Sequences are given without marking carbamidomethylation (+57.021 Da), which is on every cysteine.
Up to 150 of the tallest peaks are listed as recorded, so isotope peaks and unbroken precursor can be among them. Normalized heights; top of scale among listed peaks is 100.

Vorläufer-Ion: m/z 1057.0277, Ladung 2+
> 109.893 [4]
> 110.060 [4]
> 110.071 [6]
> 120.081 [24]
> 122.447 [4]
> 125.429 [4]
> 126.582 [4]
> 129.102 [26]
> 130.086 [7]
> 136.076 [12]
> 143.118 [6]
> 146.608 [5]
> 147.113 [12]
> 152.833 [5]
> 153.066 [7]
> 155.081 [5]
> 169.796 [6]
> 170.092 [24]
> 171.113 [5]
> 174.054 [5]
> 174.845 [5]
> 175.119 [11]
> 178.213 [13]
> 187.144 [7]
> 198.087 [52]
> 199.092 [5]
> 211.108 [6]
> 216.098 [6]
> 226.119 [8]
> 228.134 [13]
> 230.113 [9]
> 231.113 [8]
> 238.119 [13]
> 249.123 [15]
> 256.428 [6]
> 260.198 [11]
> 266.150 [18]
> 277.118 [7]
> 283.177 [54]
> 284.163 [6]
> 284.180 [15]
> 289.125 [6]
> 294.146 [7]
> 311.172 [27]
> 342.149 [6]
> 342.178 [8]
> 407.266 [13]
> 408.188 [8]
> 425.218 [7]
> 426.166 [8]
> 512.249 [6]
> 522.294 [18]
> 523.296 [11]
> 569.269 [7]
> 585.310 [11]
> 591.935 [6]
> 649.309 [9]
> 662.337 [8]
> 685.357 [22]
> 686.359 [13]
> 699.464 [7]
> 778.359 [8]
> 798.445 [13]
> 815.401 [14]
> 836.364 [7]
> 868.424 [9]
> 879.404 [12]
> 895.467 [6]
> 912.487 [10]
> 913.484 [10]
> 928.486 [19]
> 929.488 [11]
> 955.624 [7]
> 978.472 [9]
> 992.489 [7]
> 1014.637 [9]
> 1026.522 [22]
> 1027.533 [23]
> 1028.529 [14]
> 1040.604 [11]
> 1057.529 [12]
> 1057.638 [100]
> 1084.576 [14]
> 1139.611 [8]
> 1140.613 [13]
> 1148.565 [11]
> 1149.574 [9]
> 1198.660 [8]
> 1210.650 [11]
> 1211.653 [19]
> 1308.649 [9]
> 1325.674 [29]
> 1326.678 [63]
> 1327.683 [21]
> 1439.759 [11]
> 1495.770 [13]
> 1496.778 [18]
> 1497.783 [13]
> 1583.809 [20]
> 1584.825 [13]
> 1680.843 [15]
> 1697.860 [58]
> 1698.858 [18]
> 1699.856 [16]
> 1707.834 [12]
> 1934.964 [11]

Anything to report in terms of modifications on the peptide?
Yes. Reportable: acetylation on the N-terminus and oxidation on M1.

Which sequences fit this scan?
[+42.0106]-M[+15.9949]NINSGIDALNNLYDFLK (0.90)

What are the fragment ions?
147.11 (y1), 260.20 (y2), 407.27 (y3), 522.29 (y4), 685.36 (y5), 798.45 (y6), 912.49 (y7), 1026.52 (y8), 1139.61 (y9), 1210.65 (y10), 1325.67 (y11), 1495.77 (y13), 129.10 (y1-H2O), 130.09 (y1-NH3), 1308.65 (y11-NH3), 342.18 (internal NIN), 426.17 (internal YDF), 120.08 (imm. F), 136.08 (imm. Y), 523.30 (y4 iso1), 686.36 (y5 iso1), 913.48 (y7 iso1), 1027.53 (y8 iso1), 1028.53 (y8 iso2), 1496.78 (y13 iso1), 1497.78 (y13 iso2)

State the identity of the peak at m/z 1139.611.
For m/z 1139.611, the assignment is y9: the last 9 residues (LNNLYDFLK), charge 1+.

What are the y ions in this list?
y1, y2, y3, y4, y5, y6, y7, y8, y9, y10, y11 and y13.

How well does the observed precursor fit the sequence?
The m/z should be 1057.0172 in theory, so the error is +10.0 ppm.